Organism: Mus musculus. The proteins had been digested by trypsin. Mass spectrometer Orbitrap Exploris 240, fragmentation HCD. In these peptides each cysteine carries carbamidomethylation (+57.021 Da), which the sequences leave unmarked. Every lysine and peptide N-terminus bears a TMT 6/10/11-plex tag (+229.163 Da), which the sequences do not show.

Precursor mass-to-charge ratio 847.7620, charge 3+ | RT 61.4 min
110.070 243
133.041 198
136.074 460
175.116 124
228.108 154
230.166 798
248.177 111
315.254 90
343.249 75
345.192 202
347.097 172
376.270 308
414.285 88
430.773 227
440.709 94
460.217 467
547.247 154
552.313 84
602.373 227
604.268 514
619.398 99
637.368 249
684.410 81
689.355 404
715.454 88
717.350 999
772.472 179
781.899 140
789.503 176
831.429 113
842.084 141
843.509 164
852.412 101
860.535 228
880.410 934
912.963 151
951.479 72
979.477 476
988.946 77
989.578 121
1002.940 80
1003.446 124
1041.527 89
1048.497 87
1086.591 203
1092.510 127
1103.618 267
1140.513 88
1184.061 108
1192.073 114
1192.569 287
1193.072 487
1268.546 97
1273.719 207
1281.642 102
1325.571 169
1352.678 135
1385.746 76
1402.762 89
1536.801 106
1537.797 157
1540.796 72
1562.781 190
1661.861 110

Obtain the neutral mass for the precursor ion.
Neutral mass = 3 × (m/z − 1.00728) = 2540.264 Da.

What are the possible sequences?
#1 DDSGIYVCEGINEAGISRK | 99%

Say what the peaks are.
376.270 y1
619.398 y3
789.503 y5
860.535 y6
430.773 y6++
989.578 y7
1103.618 y8
552.313 y8++
1273.719 y10
637.368 y10++
1402.762 y11
1562.781 y12
781.899 y12++
1661.861 y13
831.429 y13++
912.963 y14++
1041.527 y17++
345.192 b1
460.217 b2
547.247 b3
604.268 b4
717.350 b5
880.410 b6
979.477 b7
1268.546 b9
1325.571 b10
602.373 y3-NH3
715.454 y4-NH3
772.472 y5-NH3
843.509 y6-NH3
1086.591 y8-NH3
1385.746 y11-NH3
689.355 a5
852.412 a6
951.479 a7
842.084 p-NH3+++
347.097 internal CEG
133.041 immonium C(cam)
136.074 immonium Y
230.166 cleaved tag

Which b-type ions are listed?
b1, b2, b3, b4, b5, b6, b7, b9 and b10.

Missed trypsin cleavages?
Missed cleavages: 1; C-terminal to R18.